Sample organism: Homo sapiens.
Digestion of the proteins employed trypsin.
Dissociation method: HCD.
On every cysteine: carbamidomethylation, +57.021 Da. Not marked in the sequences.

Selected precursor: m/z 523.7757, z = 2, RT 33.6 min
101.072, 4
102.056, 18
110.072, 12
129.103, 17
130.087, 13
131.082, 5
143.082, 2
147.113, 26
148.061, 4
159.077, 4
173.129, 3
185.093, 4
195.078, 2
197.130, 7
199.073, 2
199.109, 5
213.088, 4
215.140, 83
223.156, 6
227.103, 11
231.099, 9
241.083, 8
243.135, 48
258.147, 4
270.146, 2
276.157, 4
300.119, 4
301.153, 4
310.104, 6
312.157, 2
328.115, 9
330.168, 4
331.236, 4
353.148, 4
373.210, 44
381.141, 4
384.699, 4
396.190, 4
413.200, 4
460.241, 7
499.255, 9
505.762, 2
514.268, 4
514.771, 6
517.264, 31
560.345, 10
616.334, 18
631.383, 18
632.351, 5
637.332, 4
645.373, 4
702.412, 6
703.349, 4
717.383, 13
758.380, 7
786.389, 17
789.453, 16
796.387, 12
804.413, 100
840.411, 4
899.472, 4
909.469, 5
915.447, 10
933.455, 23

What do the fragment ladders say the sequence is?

The precursor sits at m/z 523.7757 with charge 2+, so the neutral mass is 1045.537 Da.

Here is the y series, read from the C-terminus and starting from water plus a proton (19.018):
y1 147.113: +128.095 = K
y2 276.157: +129.044 = E
y3 373.210: +97.053 = P
y4 460.241: +87.031 = S
y5 517.264: +57.023 = G
y6 616.334: +99.070 = V
y7 717.383: +101.049 = T
y8 804.413: +87.030 = S
y9 933.455: +129.042 = E
Delta mass, final y ion to intact peptide (MH+): 113.09 = L/I

Series: b; read from: N-terminus; start: a proton (1.007):
b2 243.135: +242.128 = a gap (could be E + L/I, or K + N, in either order)
b3 330.168: +87.033 = S

For the matched peptide, LESTVGSPEK, the calculated mass is 1045.529 Da. Caveat: nothing in these steps tells L from I.

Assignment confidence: confident
Marked peaks:
* 147.113 = y1
* 276.157 = y2
* 373.210 = y3
* 460.241 = y4
* 517.264 = y5
* 616.334 = y6
* 717.383 = y7
* 804.413 = y8
* 933.455 = y9
* 243.135 = b2
* 330.168 = b3
* 129.103 = y1-H2O
* 130.087 = y1-NH3
* 258.147 = y2-H2O
* 499.255 = y5-H2O
* 915.447 = y9-H2O
* 312.157 = b3-H2O
* 413.200 = b4-H2O
* 215.140 = a2
* 514.771 = p-H2O++
* 185.093 = internal-SP
* 199.109 = internal-PE-CO
* 227.103 = internal-PE
* 102.056 = imm E